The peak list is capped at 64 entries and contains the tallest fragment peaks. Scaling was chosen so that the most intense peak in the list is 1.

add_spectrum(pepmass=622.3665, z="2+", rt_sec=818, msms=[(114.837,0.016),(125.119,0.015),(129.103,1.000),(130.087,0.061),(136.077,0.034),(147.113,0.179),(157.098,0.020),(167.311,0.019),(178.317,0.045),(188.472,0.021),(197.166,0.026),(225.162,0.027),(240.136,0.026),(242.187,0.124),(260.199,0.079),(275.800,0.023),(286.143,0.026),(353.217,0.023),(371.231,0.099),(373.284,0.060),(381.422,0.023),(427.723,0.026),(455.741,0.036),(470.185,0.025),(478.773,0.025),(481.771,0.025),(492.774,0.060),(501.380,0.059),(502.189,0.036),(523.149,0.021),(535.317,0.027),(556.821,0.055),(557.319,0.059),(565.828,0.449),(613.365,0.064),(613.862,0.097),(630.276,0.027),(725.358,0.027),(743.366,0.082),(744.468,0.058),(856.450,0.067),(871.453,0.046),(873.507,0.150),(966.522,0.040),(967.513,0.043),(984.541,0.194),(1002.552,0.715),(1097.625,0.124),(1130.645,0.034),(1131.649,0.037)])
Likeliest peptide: IKEENEKLLK, firm, 99%
Modified residues: none
Molecular formula: C55H98N14O18
Matched intensity: 87%
Bond coverage: 8 of 9
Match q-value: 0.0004
Order not shown by the fragments: N5-E6
What each peak is:
129.103	y1-H2O
130.087	y1-NH3
147.113	y1
225.162	b2-NH3
242.187	b2
260.199	y2
353.217	b3-H2O
371.231	b3
373.284	y3
427.723	b7-NH3++
492.774	b8++
501.380	y4
556.821	y9-H2O++
557.319	y9-NH3++
565.828	y9++
613.365	precursor-H2O++
613.862	precursor-NH3++
725.358	b6-H2O
743.366	b6
744.468	y6
871.453	b7
873.507	y7
966.522	b8-H2O
967.513	b8-NH3
984.541	b8
1002.552	y8
1097.625	b9
1130.645	y9
1131.649	y9 iso1

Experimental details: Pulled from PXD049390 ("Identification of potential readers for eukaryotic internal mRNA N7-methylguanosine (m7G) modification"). The origin of the sample is Homo sapiens. Recorded for this sample: strain: HepG2; material: cell lysate; extract: biotinylated RNA probe streptavidin pull-down; fraction: gel band 03. Protein cleavage by trypsin. Instrument = Orbitrap Fusion Lumos.